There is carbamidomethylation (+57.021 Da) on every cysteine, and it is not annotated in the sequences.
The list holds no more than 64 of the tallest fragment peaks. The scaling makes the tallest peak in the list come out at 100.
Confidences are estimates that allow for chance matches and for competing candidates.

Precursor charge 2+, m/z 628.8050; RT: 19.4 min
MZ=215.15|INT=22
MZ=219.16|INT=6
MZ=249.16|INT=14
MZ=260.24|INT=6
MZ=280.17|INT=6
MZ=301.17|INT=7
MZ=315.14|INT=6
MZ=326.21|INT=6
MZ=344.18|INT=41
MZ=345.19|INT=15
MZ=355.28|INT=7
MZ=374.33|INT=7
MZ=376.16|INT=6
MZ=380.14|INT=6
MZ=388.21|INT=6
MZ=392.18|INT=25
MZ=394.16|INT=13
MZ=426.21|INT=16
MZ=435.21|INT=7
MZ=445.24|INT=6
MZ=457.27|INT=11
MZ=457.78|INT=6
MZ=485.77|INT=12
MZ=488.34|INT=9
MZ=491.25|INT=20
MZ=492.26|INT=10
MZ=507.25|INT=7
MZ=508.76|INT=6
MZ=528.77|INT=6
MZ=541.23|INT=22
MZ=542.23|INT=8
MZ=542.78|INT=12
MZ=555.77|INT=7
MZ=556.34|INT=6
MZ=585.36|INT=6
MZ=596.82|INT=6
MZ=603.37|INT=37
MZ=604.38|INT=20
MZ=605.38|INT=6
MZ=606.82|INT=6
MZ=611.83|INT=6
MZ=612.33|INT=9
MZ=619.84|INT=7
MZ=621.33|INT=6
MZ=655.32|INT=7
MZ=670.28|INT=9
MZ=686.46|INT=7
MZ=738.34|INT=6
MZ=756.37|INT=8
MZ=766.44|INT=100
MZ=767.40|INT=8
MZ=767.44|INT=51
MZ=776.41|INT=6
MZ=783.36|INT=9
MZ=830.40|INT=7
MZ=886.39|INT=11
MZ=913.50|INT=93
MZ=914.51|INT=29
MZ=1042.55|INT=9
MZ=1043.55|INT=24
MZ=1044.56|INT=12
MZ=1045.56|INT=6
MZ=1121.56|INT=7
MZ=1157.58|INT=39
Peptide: VDEFYDDILK
Match probability: 99%
Monoisotopic mass: 1255.5972 Da | Precursor error: -1.4 ppm | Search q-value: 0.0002 | Protein: Alpha-mannosidase (AMS1, P22855) | Location: 538-547 | Species: Saccharomyces cerevisiae | Measured neutral mass: 1255.595 Da | Cleavage: one end was not made by the enzyme | Order not fixed by the main ion series: D7-I8, L9-K10
Interpreted peaks:
- y6, 766.44
- y7, 913.50
- b3, 344.18
- y9, 1157.58
- y5, 603.37
- y7 13C, 914.51
- b2, 215.15
- b4, 491.25
- y7++, 457.27
- y4, 488.34
- y8, 1042.55
- y6 13C, 767.40
- y3-H2O, 355.28
- precursor-H2O++, 619.84
- y2, 260.24
- b3-H2O, 326.21
- y5-H2O, 585.36

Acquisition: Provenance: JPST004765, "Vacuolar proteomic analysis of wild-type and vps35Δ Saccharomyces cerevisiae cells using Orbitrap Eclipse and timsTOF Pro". This sample is of Saccharomyces cerevisiae origin. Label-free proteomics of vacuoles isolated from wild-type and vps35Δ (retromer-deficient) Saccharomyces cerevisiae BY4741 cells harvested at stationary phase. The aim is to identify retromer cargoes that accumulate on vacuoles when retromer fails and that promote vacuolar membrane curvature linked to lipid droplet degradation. The sample: strain: BY4741; material: isolated vacuoles; genotype: wild type; time: stationary phase. The sample was digested using trypsin. Fragment m/z values are accurate only to about 0.5.